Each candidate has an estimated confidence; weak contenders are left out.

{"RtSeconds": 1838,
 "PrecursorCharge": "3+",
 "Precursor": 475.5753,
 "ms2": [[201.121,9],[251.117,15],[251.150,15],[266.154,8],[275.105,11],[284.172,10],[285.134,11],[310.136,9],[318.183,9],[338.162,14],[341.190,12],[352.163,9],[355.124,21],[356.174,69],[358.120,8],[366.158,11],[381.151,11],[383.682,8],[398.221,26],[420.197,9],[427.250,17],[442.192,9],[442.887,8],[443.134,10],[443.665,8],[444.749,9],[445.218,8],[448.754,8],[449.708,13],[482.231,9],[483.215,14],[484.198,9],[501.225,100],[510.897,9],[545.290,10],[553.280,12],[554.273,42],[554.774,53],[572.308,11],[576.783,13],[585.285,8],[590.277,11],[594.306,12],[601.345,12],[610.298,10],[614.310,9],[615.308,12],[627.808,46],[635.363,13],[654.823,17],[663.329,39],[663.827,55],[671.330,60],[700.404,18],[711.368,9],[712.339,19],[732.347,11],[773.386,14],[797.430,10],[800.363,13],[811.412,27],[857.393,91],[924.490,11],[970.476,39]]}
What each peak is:
284.172	y2 +HK
341.190	y3 +G
501.225	y4 +C(cam)
251.117	y4++
614.310	y5 +I
671.330	y6 +G
800.363	y7 +E
857.393	y8 +G
970.476	y9 +L
554.273	y10++ +H
627.808	y11++ +F
663.329	y12++ +A
318.183	b3 +VAF
811.412	b8
924.490	b9 +I
483.215	y4-H2O
484.198	y4-NH3
420.197	y8-H2O++
654.823	y12-NH3++
251.150	int(HL)
285.134	int(FH)
356.174	int(AFH)
398.221	int(FHL)
554.774	y10++ isotope
663.827	y12++ isotope
Call: VAFHLGEGIC(cam)GHK (prob. 99%)
Modified residues: carbamidomethylation on C10; Calculated monoisotopic mass: 1423.7031 Da; Mass error: +0.7 ppm; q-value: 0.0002

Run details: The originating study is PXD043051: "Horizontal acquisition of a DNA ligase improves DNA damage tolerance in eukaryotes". This one is from Adineta vaga. Recorded for this sample: material: whole animal soluble protein extract. Digestion enzyme: trypsin. Measurements were performed with timsTOF Pro as the instrument.